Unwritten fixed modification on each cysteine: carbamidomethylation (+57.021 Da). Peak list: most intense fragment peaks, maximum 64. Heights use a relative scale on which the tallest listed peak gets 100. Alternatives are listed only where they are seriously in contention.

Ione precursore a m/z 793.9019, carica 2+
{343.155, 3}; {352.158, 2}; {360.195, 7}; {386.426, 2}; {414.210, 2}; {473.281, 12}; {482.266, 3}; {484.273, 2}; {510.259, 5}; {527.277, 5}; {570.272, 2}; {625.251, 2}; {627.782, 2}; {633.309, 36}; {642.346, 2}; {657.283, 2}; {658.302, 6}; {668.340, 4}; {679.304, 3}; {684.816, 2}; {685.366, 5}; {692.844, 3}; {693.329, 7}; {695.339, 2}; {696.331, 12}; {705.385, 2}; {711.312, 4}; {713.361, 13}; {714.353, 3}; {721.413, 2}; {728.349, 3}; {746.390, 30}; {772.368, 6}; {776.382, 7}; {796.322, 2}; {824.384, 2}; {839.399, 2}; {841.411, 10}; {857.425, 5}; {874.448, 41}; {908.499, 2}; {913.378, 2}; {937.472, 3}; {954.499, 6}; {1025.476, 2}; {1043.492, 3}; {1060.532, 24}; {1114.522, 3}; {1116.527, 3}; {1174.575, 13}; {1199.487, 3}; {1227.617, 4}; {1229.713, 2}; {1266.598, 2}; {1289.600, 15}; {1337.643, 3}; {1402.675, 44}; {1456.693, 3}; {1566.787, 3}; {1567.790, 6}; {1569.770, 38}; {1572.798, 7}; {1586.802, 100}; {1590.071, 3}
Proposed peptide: AILDNWQLCLQGR - high
Formula: C69H111N21O20S
Share of listed intensity explained: 73%
Cleavages seen: 9 of 12
Protein match: Uncharacterized protein (PDIGIT_LOCUS920, A0A9W4XJZ1)
Neutral mass: 1585.789 Da
Residues whose order the peaks leave open: A1-I2, Q11-R13
Fragment matches: 360.195 -> y3 | 473.281 -> y4 | 633.309 -> y5 | 746.390 -> y6 | 874.448 -> y7 | 1060.532 -> y8 | 1174.575 -> y9 | 1289.600 -> y10 | 1402.675 -> y11 | 527.277 -> b5 | 713.361 -> b6 | 841.411 -> b7 | 954.499 -> b8 | 1114.522 -> b9 | 1227.617 -> b10 | 857.425 -> y7-NH3 | 1043.492 -> y8-NH3 | 692.844 -> y11-H2O++ | 693.329 -> y11-NH3++ | 510.259 -> b5-NH3 | 695.339 -> b6-H2O | 696.331 -> b6-NH3 | 824.384 -> b7-NH3 | 937.472 -> b8-NH3 | 1337.643 -> b11-H2O | 685.366 -> a6 | 1586.802 -> parent

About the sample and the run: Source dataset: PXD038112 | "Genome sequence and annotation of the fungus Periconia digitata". Organism(s): Periconia digitata. Sample conditions: strain: Y3 (CNCM I-4278); material: mycelium. Protease used: trypsin. Acquired on timsTOF Pro.